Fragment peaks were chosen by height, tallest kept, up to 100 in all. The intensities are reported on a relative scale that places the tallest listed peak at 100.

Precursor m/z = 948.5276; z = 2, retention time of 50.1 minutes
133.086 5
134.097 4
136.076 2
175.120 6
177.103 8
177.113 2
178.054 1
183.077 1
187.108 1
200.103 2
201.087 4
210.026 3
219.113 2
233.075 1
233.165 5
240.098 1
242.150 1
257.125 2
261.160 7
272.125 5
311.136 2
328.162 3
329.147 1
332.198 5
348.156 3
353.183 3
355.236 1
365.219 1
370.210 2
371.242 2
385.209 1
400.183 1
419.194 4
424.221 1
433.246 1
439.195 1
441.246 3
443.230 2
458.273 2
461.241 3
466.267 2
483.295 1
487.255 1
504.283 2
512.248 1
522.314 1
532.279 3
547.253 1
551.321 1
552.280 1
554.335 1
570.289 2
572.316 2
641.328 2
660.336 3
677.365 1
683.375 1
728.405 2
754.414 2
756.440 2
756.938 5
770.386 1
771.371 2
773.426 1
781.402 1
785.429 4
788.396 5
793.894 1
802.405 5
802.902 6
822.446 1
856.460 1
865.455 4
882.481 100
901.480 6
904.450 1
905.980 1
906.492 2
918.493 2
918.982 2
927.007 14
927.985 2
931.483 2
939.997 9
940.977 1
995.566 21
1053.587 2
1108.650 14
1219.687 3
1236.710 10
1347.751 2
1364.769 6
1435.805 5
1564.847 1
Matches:
1. LFAEAQQLIPGGVNSPVR (very strong)
Mods: none | Chemical formula: C85H138N24O25 | Calculated mass: 1895.0265 Da | Precursor mass error: +7.5 ppm | Bonds covered: 14 of 17 | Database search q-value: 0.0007 | Species: Candidatus Nitrospira | Residues whose order the peaks leave open: L1-F2, G12-V13, P16-V17
Assigned peaks: [(175.120, "y1"), (371.242, "y3"), (458.273, "y4"), (572.316, "y5"), (728.405, "y7"), (785.429, "y8"), (882.481, "y9"), (995.566, "y10"), (1108.650, "y11"), (1236.710, "y12"), (1364.769, "y13"), (1435.805, "y14"), (1564.847, "y15"), (261.160, "b2"), (332.198, "b3"), (461.241, "b4"), (532.279, "b5"), (660.336, "b6"), (788.396, "b7"), (901.480, "b8"), (441.246, "y4-NH3"), (865.455, "y9-NH3"), (1219.687, "y12-NH3"), (1347.751, "y13-NH3"), (443.230, "b4-H2O"), (770.386, "b7-H2O"), (771.371, "b7-NH3"), (233.165, "a2"), (433.246, "a4"), (504.283, "a5"), (183.077, "internal AE-H2O"), (200.103, "internal AQ"), (201.087, "internal AE"), (219.113, "internal FA"), (242.150, "internal QL"), (257.125, "internal QQ"), (272.125, "internal AEA"), (311.136, "internal EAQ-H2O"), (328.162, "internal AQQ"), (329.147, "internal EAQ"), (348.156, "internal FAE"), (355.236, "internal QLI"), (370.210, "internal QQL"), (400.183, "internal AEAQ"), (419.194, "internal FAEA"), (483.295, "internal QQLI"), (512.248, "internal PGGVNS")]

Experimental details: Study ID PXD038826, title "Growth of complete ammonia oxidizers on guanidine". The sample comes from Candidatus Nitrospira inopinata. The peptides result from digestion with trypsin. The instrument was Q Exactive HF, and the fragmentation method was HCD.